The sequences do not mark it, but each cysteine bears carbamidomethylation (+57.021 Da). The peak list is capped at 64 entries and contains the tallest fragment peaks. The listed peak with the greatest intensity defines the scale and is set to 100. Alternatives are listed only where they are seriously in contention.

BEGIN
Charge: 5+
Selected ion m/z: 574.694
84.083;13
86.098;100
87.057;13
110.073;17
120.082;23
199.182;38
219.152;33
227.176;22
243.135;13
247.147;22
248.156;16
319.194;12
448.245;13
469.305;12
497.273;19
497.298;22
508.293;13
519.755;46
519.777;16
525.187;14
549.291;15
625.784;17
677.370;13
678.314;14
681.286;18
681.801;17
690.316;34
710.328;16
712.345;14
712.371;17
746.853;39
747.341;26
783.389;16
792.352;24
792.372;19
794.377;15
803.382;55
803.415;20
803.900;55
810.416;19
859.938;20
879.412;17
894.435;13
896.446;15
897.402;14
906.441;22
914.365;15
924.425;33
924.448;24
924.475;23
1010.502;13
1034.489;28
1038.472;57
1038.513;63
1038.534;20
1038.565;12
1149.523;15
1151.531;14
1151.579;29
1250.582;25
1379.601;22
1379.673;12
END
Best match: FVIHPESNNLIIIETDHNAYTEATK
Probability correct: 99%
Modified residues: none; Share of listed intensity explained: 62%; Bond coverage: 17 of 24; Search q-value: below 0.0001; Protein match: Splicing factor 3B subunit 3 (SF3B3, Q15393); Organism: Homo sapiens; Neutral mass: 2868.434 Da
Ion assignments:
248.156 y2+
319.194 y3+
448.245 y4+
549.291 y5+
712.345 y6+
783.389 y7+
1034.489 y9+
1149.523 y10+
1250.582 y11+
625.784 y11++
1379.601 y12+
690.316 y12++
746.853 y13++
803.382 y14++
859.938 y15++
247.147 b2+
810.416 b7+
924.448 b8+
1038.513 b9+
519.755 b9++
1151.579 b10+
879.412 y8-H2O+
681.801 y12-NH3++
794.377 y14-H2O++
906.441 b8-H2O+
219.152 a2+
1010.502 a9+
199.182 int. LI-CO
227.176 int. LI
243.135 int. IE
469.305 int. IIIE
86.098 imm(L/I)
87.057 imm(N)
110.073 imm(H)
120.082 imm(F)

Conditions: The specimen is from Homo sapiens. Tryptic peptides from 4 µg cell lysate, injected onto 2 m monolithic silica C18 capillary column (100 µm i.d.), 8 h gradient at 500 nL/min, TripleTOF 5600. The protease here was trypsin. Measured on TripleTOF 5600.